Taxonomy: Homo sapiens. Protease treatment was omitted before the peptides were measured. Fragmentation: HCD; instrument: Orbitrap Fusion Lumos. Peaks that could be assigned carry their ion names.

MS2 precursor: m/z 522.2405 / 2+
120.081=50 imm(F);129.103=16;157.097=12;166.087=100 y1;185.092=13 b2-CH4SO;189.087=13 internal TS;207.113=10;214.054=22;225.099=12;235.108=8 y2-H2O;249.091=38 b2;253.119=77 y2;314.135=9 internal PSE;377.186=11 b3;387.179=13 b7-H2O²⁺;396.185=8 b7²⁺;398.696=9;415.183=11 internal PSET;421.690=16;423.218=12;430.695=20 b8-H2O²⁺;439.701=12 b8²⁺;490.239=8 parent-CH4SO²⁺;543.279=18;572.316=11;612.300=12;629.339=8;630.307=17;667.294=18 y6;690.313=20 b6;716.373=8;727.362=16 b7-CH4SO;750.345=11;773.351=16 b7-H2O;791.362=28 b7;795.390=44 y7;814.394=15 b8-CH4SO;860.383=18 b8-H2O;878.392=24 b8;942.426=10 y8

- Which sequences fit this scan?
  TM(ox)KPSETSF (prob. 99%)

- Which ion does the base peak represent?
  The ion observed at m/z 166.087 is y1. It represents the last residue (F), charge 1+.

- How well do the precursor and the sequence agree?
  The m/z should be 522.2393 in theory, so the error is +2.2 ppm.

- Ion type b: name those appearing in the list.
  b2, b3, b6, b7 and b8.

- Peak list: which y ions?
  y1, y2, y6, y7 and y8.